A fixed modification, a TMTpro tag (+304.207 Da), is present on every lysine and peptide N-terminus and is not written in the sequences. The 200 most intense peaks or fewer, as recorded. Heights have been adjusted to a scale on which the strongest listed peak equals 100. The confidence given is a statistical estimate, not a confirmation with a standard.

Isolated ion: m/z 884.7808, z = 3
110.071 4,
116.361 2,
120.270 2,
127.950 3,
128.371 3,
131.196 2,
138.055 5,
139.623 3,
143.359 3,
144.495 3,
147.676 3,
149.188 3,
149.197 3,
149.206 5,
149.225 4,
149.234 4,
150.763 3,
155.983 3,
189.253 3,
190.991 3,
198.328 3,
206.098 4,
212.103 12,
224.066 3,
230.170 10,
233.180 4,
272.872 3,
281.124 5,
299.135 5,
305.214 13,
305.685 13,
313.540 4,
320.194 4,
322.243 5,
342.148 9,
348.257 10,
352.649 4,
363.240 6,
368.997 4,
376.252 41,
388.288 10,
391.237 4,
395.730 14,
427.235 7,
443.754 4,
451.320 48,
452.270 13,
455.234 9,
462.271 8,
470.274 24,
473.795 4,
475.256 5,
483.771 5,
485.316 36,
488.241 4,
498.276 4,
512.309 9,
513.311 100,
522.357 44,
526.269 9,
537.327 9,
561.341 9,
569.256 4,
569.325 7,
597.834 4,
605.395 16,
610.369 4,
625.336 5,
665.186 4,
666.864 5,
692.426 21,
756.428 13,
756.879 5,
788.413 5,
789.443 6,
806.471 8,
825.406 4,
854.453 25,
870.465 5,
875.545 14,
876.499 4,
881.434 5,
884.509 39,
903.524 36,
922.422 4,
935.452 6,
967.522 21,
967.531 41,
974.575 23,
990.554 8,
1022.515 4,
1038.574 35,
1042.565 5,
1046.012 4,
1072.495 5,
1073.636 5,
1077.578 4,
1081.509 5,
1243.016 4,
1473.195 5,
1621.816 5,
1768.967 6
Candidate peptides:
* AHPPM[Oxidation]IAVGSDDSSPNSM[Oxidation]AK: 0.99
Modified residues: oxidation on M5 and oxidation on M18
Theoretical neutral mass: 2651.3180 Da
Precursor error: +1.0 ppm
Intensity explained: 62%
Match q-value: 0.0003
From protein: Nucleoporin SEH1 (Seh1l, Q8R2U0)
Location: 177-196
Species: Mus musculus
Precursor neutral mass: 2651.321 Da
Stretches of unproven order: P4-M5, S10-S14, S17-M18
Peaks accounted for: imm(H) = 110.071, int PN = 212.103, int SPN-H2O = 281.124, int SPN = 299.135, tag ion = 305.214, b3++ = 305.685, int PPM[Oxidation] = 342.148, a1 = 348.257, b1 = 376.252, y1 = 451.320, int PPM[Oxidation]I = 455.234, y6-H2O++ = 475.256, a2 = 485.316, b2 = 513.311, y2 = 522.357, int PPM[Oxidation]IA = 526.269, b8++ = 569.325, b9++ = 597.834, y3-CH4SO = 605.395, b3 = 610.369, int PPM[Oxidation]IAV = 625.336, y4-CH4SO = 692.426, y4 = 756.428, y5-CH4SO = 806.471, b5 = 854.453, y5 = 870.465, y6-CH4SO = 903.524, y6 = 967.522, b6 = 967.531, b7-CH4SO = 974.575, y7-CH4SO = 990.554, b7 = 1038.574, b8-CH4SO = 1073.636, b14-CH4SO = 1621.816

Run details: organism=Mus musculus. The sample: strain: C57BL/6J; genotype: wild type; mixed in run: ages 6, 15, 24 and 30 months. For digestion, trypsin was used. Acquisition was done on Orbitrap Fusion Lumos.